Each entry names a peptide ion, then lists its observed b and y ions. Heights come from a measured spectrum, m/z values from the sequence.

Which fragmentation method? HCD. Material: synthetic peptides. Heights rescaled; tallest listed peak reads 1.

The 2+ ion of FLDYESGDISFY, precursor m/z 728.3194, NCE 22
```
x: 182.081, RelativeIntensity: 1.00, label: y(1)
x: 261.160, RelativeIntensity: 0.21, label: b(2)
x: 329.150, RelativeIntensity: 0.63, label: y(2)
x: 416.182, RelativeIntensity: 0.20, label: y(3)
x: 668.293, RelativeIntensity: 0.20, label: b(5)
x: 927.373, RelativeIntensity: 0.25, label: b(8)
x: 1040.457, RelativeIntensity: 0.25, label: b(9)
x: 1127.489, RelativeIntensity: 0.35, label: b(10)
x: 1274.558, RelativeIntensity: 0.23, label: b(11)
```

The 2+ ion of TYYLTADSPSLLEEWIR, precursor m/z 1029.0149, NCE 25
```
x: 175.119, RelativeIntensity: 0.17, label: y(1)
x: 265.118, RelativeIntensity: 0.24, label: b(2)
x: 288.203, RelativeIntensity: 0.08, label: y(2)
x: 428.182, RelativeIntensity: 0.67, label: b(3)
x: 474.282, RelativeIntensity: 0.13, label: y(3)
x: 541.266, RelativeIntensity: 0.16, label: b(4)
x: 603.325, RelativeIntensity: 0.14, label: y(4)
x: 642.313, RelativeIntensity: 0.08, label: b(5)
x: 732.367, RelativeIntensity: 0.21, label: y(5)
x: 845.452, RelativeIntensity: 0.11, label: y(6)
x: 896.959, RelativeIntensity: 0.11, label: y(15)^2
x: 915.409, RelativeIntensity: 0.22, label: b(8)
x: 1045.568, RelativeIntensity: 0.10, label: y(8)
x: 1142.620, RelativeIntensity: 1.00, label: y(9)
x: 1229.652, RelativeIntensity: 0.41, label: y(10)
x: 1344.679, RelativeIntensity: 0.62, label: y(11)
x: 1415.717, RelativeIntensity: 0.57, label: y(12)
x: 1516.764, RelativeIntensity: 0.56, label: y(13)
x: 1629.848, RelativeIntensity: 0.14, label: y(14)
```

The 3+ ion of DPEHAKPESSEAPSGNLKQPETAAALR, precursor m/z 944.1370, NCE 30
```
x: 175.119, RelativeIntensity: 0.07, label: y(1)
x: 479.188, RelativeIntensity: 0.14, label: b(4)
x: 542.809, RelativeIntensity: 0.07, label: y(10)^2
x: 550.226, RelativeIntensity: 0.32, label: b(5)
x: 678.321, RelativeIntensity: 0.18, label: b(6)
x: 776.926, RelativeIntensity: 0.25, label: y(15)^2
x: 812.444, RelativeIntensity: 0.11, label: y(16)^2
x: 817.358, RelativeIntensity: 0.14, label: b(16)^2
x: 828.457, RelativeIntensity: 1.00, label: y(8)
x: 873.900, RelativeIntensity: 0.11, label: b(17)^2
x: 956.516, RelativeIntensity: 0.50, label: y(9)
x: 963.998, RelativeIntensity: 0.07, label: y(19)^2
x: 1001.977, RelativeIntensity: 0.14, label: b(19)^2
x: 1077.045, RelativeIntensity: 0.82, label: y(21)^2
x: 1084.611, RelativeIntensity: 0.21, label: y(10)
x: 1141.093, RelativeIntensity: 0.21, label: y(22)^2
x: 1176.611, RelativeIntensity: 0.14, label: y(23)^2
x: 1207.523, RelativeIntensity: 0.07, label: b(11)
x: 1278.560, RelativeIntensity: 0.14, label: b(12)
x: 1552.844, RelativeIntensity: 0.11, label: y(15)
```

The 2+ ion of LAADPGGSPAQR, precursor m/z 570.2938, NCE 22
```
x: 185.128, RelativeIntensity: 0.33, label: b(2)
x: 256.166, RelativeIntensity: 0.11, label: b(3)
x: 371.193, RelativeIntensity: 0.89, label: b(4)
x: 385.201, RelativeIntensity: 0.67, label: y(8)^2
x: 442.715, RelativeIntensity: 0.19, label: y(9)^2
x: 471.267, RelativeIntensity: 0.11, label: y(4)
x: 478.233, RelativeIntensity: 0.15, label: y(10)^2
x: 513.752, RelativeIntensity: 0.07, label: y(11)^2
x: 615.321, RelativeIntensity: 0.04, label: y(6)
x: 669.320, RelativeIntensity: 0.04, label: b(8)
x: 672.342, RelativeIntensity: 0.07, label: y(7)
x: 769.395, RelativeIntensity: 1.00, label: y(8)
x: 884.422, RelativeIntensity: 0.11, label: y(9)
x: 955.459, RelativeIntensity: 0.11, label: y(10)
```

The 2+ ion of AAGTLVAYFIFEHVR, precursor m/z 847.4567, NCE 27
```
x: 143.081, RelativeIntensity: 0.04, label: b(2)
x: 175.119, RelativeIntensity: 0.10, label: y(1)
x: 200.103, RelativeIntensity: 0.04, label: b(3)
x: 274.187, RelativeIntensity: 0.08, label: y(2)
x: 301.151, RelativeIntensity: 0.24, label: b(4)
x: 411.246, RelativeIntensity: 0.17, label: y(3)
x: 414.235, RelativeIntensity: 0.34, label: b(5)
x: 513.303, RelativeIntensity: 0.29, label: b(6)
x: 540.289, RelativeIntensity: 0.17, label: y(4)
x: 555.790, RelativeIntensity: 0.02, label: y(8)^2
x: 584.340, RelativeIntensity: 0.17, label: b(7)
x: 591.309, RelativeIntensity: 0.06, label: y(9)^2
x: 640.843, RelativeIntensity: 0.12, label: y(10)^2
x: 687.357, RelativeIntensity: 0.31, label: y(5)
x: 697.385, RelativeIntensity: 0.13, label: y(11)^2
x: 747.404, RelativeIntensity: 0.08, label: b(8)
x: 747.909, RelativeIntensity: 0.07, label: y(12)^2
x: 776.420, RelativeIntensity: 0.20, label: y(13)^2
x: 800.441, RelativeIntensity: 0.27, label: y(6)
x: 811.938, RelativeIntensity: 0.05, label: y(14)^2
x: 894.472, RelativeIntensity: 0.06, label: b(9)
x: 947.510, RelativeIntensity: 0.49, label: y(7)
x: 1007.556, RelativeIntensity: 0.04, label: b(10)
x: 1110.573, RelativeIntensity: 0.63, label: y(8)
x: 1154.625, RelativeIntensity: 0.01, label: b(11)
x: 1181.610, RelativeIntensity: 1.00, label: y(9)
x: 1280.679, RelativeIntensity: 0.49, label: y(10)
x: 1393.763, RelativeIntensity: 0.11, label: y(11)
x: 1420.726, RelativeIntensity: 0.02, label: b(13)
x: 1519.794, RelativeIntensity: 0.02, label: b(14)
x: 1551.832, RelativeIntensity: 0.01, label: y(13)
```

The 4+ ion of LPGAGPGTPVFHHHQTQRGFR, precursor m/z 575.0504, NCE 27
```
x: 211.144, RelativeIntensity: 0.20, label: b(2)
x: 339.203, RelativeIntensity: 0.10, label: b(4)
x: 435.222, RelativeIntensity: 0.20, label: y(10)^3
x: 484.245, RelativeIntensity: 0.20, label: y(11)^3
x: 515.271, RelativeIntensity: 0.20, label: y(8)^2
x: 549.619, RelativeIntensity: 0.30, label: y(13)^3
x: 583.800, RelativeIntensity: 0.50, label: y(9)^2
x: 634.659, RelativeIntensity: 0.90, label: y(16)^3
x: 651.346, RelativeIntensity: 0.10, label: b(8)
x: 652.329, RelativeIntensity: 0.30, label: y(10)^2
x: 653.666, RelativeIntensity: 0.50, label: y(17)^3
x: 677.345, RelativeIntensity: 0.20, label: y(18)^3
x: 696.353, RelativeIntensity: 0.90, label: y(19)^3
x: 725.864, RelativeIntensity: 0.30, label: y(11)^2
x: 728.703, RelativeIntensity: 0.60, label: y(20)^3
x: 823.924, RelativeIntensity: 1.00, label: y(13)^2
x: 902.959, RelativeIntensity: 0.10, label: y(15)^2
x: 951.485, RelativeIntensity: 0.10, label: y(16)^2
```

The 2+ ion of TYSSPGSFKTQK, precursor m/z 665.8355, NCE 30
```
x: 147.113, RelativeIntensity: 0.06, label: y(1)
x: 265.118, RelativeIntensity: 0.57, label: b(2)
x: 275.171, RelativeIntensity: 0.03, label: y(2)
x: 352.150, RelativeIntensity: 0.13, label: b(3)
x: 376.219, RelativeIntensity: 0.08, label: y(3)
x: 439.182, RelativeIntensity: 0.03, label: b(4)
x: 446.748, RelativeIntensity: 0.48, label: y(8)^2
x: 490.264, RelativeIntensity: 0.17, label: y(9)^2
x: 504.314, RelativeIntensity: 0.07, label: y(4)
x: 533.780, RelativeIntensity: 0.23, label: y(10)^2
x: 615.312, RelativeIntensity: 0.10, label: y(11)^2
x: 651.382, RelativeIntensity: 0.06, label: y(5)
x: 738.414, RelativeIntensity: 0.06, label: y(6)
x: 795.436, RelativeIntensity: 0.14, label: y(7)
x: 892.489, RelativeIntensity: 1.00, label: y(8)
x: 979.521, RelativeIntensity: 0.24, label: y(9)
x: 1066.553, RelativeIntensity: 0.72, label: y(10)
x: 1184.558, RelativeIntensity: 0.03, label: b(11)
```

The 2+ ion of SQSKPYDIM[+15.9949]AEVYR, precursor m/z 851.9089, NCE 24
```
x: 216.098, RelativeIntensity: 0.20, label: b(2)
x: 303.130, RelativeIntensity: 0.20, label: b(3)
x: 431.225, RelativeIntensity: 0.10, label: b(4)
x: 700.848, RelativeIntensity: 0.20, label: y(11)^2
x: 744.364, RelativeIntensity: 0.30, label: y(12)^2
x: 806.368, RelativeIntensity: 0.10, label: b(7)
x: 1272.593, RelativeIntensity: 1.00, label: y(10)
```

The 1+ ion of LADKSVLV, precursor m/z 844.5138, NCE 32
```
x: 185.128, RelativeIntensity: 0.17, label: b(2)
x: 231.170, RelativeIntensity: 0.05, label: y(2)
x: 300.155, RelativeIntensity: 0.33, label: b(3)
x: 428.250, RelativeIntensity: 0.50, label: b(4)
x: 515.282, RelativeIntensity: 0.82, label: b(5)
x: 545.366, RelativeIntensity: 0.13, label: y(5)
x: 614.351, RelativeIntensity: 1.00, label: b(6)
x: 660.393, RelativeIntensity: 0.14, label: y(6)
x: 727.435, RelativeIntensity: 0.69, label: b(7)
x: 731.430, RelativeIntensity: 0.03, label: y(7)
```

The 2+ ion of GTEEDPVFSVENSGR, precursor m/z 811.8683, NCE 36
```
x: 159.076, RelativeIntensity: 0.07, label: b(2)
x: 175.119, RelativeIntensity: 0.05, label: y(1)
x: 232.140, RelativeIntensity: 0.03, label: y(2)
x: 288.119, RelativeIntensity: 0.04, label: b(3)
x: 319.172, RelativeIntensity: 0.05, label: y(3)
x: 417.162, RelativeIntensity: 0.03, label: b(4)
x: 433.215, RelativeIntensity: 0.16, label: y(4)
x: 532.189, RelativeIntensity: 0.03, label: b(5)
x: 546.278, RelativeIntensity: 0.01, label: y(10)^2
x: 562.258, RelativeIntensity: 0.16, label: y(5)
x: 661.326, RelativeIntensity: 0.12, label: y(6)
x: 728.310, RelativeIntensity: 0.02, label: b(7)
x: 748.358, RelativeIntensity: 0.45, label: y(7)
x: 895.427, RelativeIntensity: 0.62, label: y(8)
x: 994.495, RelativeIntensity: 0.13, label: y(9)
x: 1091.548, RelativeIntensity: 1.00, label: y(10)
x: 1206.575, RelativeIntensity: 0.13, label: y(11)
x: 1335.618, RelativeIntensity: 0.04, label: y(12)
```

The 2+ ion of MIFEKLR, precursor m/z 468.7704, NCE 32
```
x: 175.119, RelativeIntensity: 0.06, label: y(1)
x: 245.132, RelativeIntensity: 0.16, label: b(2)
x: 288.203, RelativeIntensity: 0.03, label: y(2)
x: 346.708, RelativeIntensity: 0.25, label: y(5)^2
x: 392.200, RelativeIntensity: 0.02, label: b(3)
x: 403.250, RelativeIntensity: 0.11, label: y(6)^2
x: 416.298, RelativeIntensity: 0.14, label: y(3)
x: 545.341, RelativeIntensity: 0.21, label: y(4)
x: 692.409, RelativeIntensity: 1.00, label: y(5)
x: 805.493, RelativeIntensity: 0.15, label: y(6)
```

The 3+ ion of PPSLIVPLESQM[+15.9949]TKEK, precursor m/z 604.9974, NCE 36
```
x: 147.113, RelativeIntensity: 0.06, label: y(1)
x: 195.113, RelativeIntensity: 0.02, label: b(2)
x: 276.155, RelativeIntensity: 0.05, label: y(2)
x: 282.145, RelativeIntensity: 0.06, label: b(3)
x: 395.229, RelativeIntensity: 0.27, label: b(4)
x: 404.250, RelativeIntensity: 0.06, label: y(3)
x: 434.216, RelativeIntensity: 0.05, label: y(7)^2
x: 498.737, RelativeIntensity: 0.02, label: y(8)^2
x: 505.298, RelativeIntensity: 0.08, label: y(4)
x: 508.313, RelativeIntensity: 0.58, label: b(5)
x: 555.279, RelativeIntensity: 0.03, label: y(9)^2
x: 603.805, RelativeIntensity: 0.13, label: y(10)^2
x: 607.381, RelativeIntensity: 1.00, label: b(6)
x: 652.333, RelativeIntensity: 0.08, label: y(5)
x: 653.340, RelativeIntensity: 0.05, label: y(11)^2
x: 704.434, RelativeIntensity: 0.02, label: b(7)
x: 780.392, RelativeIntensity: 0.04, label: y(6)
x: 817.518, RelativeIntensity: 0.12, label: b(8)
x: 867.424, RelativeIntensity: 0.16, label: y(7)
x: 946.561, RelativeIntensity: 0.03, label: b(9)
x: 996.467, RelativeIntensity: 0.15, label: y(8)
x: 1109.551, RelativeIntensity: 0.04, label: y(9)
x: 1206.604, RelativeIntensity: 0.13, label: y(10)
x: 1305.672, RelativeIntensity: 0.01, label: y(11)
```